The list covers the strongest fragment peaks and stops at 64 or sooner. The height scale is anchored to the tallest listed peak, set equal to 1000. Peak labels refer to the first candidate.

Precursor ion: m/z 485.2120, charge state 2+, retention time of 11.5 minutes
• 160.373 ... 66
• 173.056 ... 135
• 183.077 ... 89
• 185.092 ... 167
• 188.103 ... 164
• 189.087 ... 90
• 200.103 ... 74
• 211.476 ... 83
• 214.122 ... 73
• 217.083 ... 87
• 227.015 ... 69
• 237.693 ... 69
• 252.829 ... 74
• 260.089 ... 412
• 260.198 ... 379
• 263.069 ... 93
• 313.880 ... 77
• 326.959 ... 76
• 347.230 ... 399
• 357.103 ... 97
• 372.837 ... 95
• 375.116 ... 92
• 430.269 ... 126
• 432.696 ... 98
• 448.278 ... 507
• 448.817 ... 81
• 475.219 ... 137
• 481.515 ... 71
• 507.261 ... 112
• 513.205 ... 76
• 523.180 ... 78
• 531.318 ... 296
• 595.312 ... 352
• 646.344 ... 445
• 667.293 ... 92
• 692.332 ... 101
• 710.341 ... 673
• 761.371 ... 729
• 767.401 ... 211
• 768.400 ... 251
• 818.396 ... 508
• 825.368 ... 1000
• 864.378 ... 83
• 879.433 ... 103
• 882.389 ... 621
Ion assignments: y2+ +LK (260.198); y3+ +S (347.230); y4+ +T (448.278); y5+ +M[+15.9949] (595.312); y6+ +D (710.341); y7+ +D (825.368); y8+ +G (882.389); b3+ +SGD (260.089); b4+ +D (375.116); y4-H2O+ (430.269); y5-CH4SO+ (531.318); y6-CH4SO+ (646.344); y6-H2O+ (692.332); y7-CH4SO+ (761.371); y8-CH4SO+ (818.396); y8-H2O+ (864.378); y8-H2O++ (432.696); b4-H2O+ (357.103); internal-GD (173.056); internal-TS (189.087); internal-DM[+15.9949] (263.069)
Candidate: SGDDM[+15.9949]TSLK (confident)
Modified residues: oxidation on M5
Molecular formula: C37H64N10O18S
Theoretical neutral mass: 968.4121 Da
Precursor error: -2.7 ppm
Matched intensity: 75%
Bond coverage: 7 of 8
Order taken from the database: L8-K9

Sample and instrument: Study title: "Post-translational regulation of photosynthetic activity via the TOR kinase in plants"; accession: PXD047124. Sample: Nicotiana benthamiana. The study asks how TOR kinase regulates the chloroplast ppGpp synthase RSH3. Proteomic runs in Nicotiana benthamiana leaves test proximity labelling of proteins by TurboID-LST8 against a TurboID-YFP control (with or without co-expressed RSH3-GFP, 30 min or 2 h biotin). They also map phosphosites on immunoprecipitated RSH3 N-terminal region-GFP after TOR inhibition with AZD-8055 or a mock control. Proteins were cut into peptides with trypsin. Spectra from Q Exactive, fragmentation method HCD.